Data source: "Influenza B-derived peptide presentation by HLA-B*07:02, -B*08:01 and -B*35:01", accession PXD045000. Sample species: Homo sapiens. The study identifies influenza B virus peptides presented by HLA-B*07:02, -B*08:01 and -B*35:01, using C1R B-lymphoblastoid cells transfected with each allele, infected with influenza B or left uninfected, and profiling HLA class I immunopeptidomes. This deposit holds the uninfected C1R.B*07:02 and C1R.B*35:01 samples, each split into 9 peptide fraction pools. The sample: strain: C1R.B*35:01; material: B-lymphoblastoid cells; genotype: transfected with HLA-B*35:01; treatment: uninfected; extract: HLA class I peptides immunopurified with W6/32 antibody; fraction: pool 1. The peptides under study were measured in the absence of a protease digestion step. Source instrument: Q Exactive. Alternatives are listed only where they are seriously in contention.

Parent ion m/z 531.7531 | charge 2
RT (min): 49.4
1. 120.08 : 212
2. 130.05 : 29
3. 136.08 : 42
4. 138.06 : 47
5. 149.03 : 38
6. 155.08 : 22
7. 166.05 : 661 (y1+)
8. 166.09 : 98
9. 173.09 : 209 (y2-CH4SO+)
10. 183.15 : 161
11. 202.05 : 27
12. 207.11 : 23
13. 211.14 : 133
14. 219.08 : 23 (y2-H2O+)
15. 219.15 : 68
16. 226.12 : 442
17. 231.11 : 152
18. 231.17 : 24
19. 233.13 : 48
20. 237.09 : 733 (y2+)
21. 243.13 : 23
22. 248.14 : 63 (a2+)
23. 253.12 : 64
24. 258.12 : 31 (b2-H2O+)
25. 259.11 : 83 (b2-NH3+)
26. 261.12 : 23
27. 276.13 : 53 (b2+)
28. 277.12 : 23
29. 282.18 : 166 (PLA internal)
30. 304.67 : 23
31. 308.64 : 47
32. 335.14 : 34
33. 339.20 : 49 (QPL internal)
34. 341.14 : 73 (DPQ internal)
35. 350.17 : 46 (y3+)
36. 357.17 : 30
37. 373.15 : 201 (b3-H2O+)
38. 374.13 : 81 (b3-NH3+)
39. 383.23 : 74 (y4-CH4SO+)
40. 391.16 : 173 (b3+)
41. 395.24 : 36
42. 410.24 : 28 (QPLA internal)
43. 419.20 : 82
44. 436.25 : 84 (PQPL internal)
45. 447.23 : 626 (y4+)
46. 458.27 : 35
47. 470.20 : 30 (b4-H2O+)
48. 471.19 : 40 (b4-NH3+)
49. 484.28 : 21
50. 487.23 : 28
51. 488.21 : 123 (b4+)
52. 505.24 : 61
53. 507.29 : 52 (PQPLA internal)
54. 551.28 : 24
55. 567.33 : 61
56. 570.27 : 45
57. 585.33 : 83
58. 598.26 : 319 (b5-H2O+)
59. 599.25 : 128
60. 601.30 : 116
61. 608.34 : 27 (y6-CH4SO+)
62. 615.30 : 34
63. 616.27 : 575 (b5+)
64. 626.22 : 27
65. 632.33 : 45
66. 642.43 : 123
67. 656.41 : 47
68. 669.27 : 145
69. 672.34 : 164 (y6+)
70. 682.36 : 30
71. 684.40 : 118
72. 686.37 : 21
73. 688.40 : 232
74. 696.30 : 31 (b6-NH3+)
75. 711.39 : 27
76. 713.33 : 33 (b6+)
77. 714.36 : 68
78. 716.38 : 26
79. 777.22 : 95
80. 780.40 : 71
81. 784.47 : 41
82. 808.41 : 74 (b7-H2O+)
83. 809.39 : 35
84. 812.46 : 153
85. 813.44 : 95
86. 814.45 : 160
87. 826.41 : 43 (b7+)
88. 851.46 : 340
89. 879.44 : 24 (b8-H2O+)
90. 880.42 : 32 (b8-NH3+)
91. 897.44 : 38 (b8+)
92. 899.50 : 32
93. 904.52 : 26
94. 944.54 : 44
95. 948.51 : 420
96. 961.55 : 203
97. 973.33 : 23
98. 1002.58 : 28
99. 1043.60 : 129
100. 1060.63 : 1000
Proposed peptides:
#1 QFDPQPLAM[Oxidation] (almost certain, 99%)
PTMs: oxidation on M9
Elemental formula: C47H71N11O15S
Theoretical neutral mass: 1061.4852 Da
Matched intensity: 44%
Bonds covered: 7 of 8
Taxon: Homo sapiens
Measured neutral mass: 1061.492 Da